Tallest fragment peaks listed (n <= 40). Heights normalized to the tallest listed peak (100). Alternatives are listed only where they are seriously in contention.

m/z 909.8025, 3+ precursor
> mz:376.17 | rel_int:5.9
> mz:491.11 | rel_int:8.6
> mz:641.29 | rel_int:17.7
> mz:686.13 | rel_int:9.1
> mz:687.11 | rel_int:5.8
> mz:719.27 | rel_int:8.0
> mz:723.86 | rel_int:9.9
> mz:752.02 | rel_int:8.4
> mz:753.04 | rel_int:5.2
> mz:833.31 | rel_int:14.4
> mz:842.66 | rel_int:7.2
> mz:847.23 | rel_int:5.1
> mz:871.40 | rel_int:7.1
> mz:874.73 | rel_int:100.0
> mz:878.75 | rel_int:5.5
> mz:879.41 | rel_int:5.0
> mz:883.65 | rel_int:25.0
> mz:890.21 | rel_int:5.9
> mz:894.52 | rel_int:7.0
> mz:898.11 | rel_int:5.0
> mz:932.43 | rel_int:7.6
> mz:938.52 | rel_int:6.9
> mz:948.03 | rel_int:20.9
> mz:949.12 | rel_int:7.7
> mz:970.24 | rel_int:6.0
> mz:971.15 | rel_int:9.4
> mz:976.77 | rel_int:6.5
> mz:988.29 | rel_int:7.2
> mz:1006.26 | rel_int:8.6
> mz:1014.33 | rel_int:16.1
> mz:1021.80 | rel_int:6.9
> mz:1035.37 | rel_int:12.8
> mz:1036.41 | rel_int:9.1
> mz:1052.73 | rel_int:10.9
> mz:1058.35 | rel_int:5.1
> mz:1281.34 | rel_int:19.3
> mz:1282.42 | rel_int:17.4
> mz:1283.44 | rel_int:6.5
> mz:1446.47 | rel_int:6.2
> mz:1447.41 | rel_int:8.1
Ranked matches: {"(tmt)-EDMFPVSPSQVPDVHFFYK(tmt)": "90%"}
Formula: C123[13C]8H189N25[15N]2O34S
Precursor error: +1.3 ppm
Matched intensity: 42%
Backbone bonds with an ion: 8 of 18
Measured neutral mass: 2726.386 Da
Residues the ladder does not order: E1-F4, P5-V6, P8-V11, P12-V14, F17-Y18
Fragment ions:
948.03: b15 2+ or b6
1281.34: y8
641.29: y8 2+
1282.42: y8 iso1
833.31: y4
1035.37: b7
1052.73: y16-H2O 2+
723.86: b11 2+
686.13: y3
1036.41: b7 iso1
752.02: b4
988.29: y15 2+
1446.47: b11
970.24: y5
890.21: y13 2+
376.17: y1
753.04: b4 iso1
847.23: y12 2+
879.41: b14 2+

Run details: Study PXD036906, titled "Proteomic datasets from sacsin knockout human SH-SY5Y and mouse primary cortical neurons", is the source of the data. The sample was sourced from Mus musculus. Enzyme: trypsin. The fragmentation method was CID. Fragment m/z values are accurate only to about 0.5.